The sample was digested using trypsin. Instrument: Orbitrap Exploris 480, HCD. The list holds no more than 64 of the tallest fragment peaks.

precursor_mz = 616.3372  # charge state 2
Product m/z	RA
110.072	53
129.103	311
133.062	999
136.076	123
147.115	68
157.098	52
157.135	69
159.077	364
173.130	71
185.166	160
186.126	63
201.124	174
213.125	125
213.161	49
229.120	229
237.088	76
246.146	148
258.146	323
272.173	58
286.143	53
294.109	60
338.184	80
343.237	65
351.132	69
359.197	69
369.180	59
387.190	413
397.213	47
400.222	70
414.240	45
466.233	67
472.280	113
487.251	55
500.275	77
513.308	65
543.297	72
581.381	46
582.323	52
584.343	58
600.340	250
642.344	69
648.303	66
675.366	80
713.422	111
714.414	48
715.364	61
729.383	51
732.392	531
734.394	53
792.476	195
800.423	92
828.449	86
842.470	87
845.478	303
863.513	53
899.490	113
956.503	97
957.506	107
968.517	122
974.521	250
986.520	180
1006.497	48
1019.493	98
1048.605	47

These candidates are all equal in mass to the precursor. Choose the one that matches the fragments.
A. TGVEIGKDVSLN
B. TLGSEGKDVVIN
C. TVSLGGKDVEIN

Selected: A, TGVEIGKDVSLN. Number of matched b and y ions: 13 for A, 4 for B and 5 for C.

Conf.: 0.90
Peak assignments: 129.103 is int. GV-CO; 133.062 is y1; 157.098 is int. GV; 159.077 is b2; 173.130 is int. SL-CO; 186.126 is int. GK; 201.124 is int. SL; 229.120 is y2-NH3; 246.146 is y2; 258.146 is b3; 286.143 is int. GVE; 359.197 is a4; 369.180 is b4-H2O; 387.190 is b4; 400.222 is int. GKDV; 414.240 is y4-H2O; 472.280 is a5; 500.275 is b5; 675.366 is y6; 715.364 is y7-NH3; 732.392 is y7; 800.423 is b8; 828.449 is y8-NH3; 845.478 is y8; 899.490 is b9; 956.503 is y9-H2O; 957.506 is y9-H2O 13C; 968.517 is b10-H2O; 974.521 is y9; 986.520 is b10